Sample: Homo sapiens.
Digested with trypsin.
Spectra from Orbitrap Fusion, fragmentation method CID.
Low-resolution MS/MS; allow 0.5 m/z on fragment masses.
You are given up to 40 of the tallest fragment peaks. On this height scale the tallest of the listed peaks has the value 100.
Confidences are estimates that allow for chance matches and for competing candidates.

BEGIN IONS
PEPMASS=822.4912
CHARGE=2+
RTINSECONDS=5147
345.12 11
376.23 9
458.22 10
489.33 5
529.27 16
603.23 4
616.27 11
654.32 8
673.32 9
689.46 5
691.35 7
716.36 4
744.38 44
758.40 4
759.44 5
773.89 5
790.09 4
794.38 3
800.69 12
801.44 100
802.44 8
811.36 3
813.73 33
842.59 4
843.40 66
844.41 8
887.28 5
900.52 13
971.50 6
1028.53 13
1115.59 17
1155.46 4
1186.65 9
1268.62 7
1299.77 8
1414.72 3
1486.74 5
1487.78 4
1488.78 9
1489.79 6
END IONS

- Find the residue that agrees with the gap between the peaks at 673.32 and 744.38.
  The gap amounts to 71.06; the matching residue is alanine (A) at residue mass 71.04.

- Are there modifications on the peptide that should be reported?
  Yes - a TMT 6/10/11-plex tag on the N-terminus and a TMT 6/10/11-plex tag on K12.

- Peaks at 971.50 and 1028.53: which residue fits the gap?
  Gap of 57.03 observed, consistent with residue mass 57.02 for glycine (G).

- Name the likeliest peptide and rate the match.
  (tmt)-DLASGAVPTNLK(tmt), 0.99

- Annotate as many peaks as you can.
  {"y5": 801.44, "b7": 843.40, "b6": 744.38, "p-H2O++": 813.73, "y9": 1115.59, "b3": 529.27, "y6": 900.52, "y8": 1028.53, "b4": 616.27, "b1": 345.12, "b2": 458.22, "b5": 673.32, "y10": 1186.65, "y1": 376.23, "y11": 1299.77, "y5 iso1": 802.44, "b7 iso1": 844.41, "b11": 1268.62, "y7": 971.50, "y2": 489.33, "a6": 716.36, "y3": 603.23, "b10": 1155.46}

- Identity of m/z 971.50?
  m/z 971.50 = y7; the last 7 residues (AVPTNLK), charge 1+.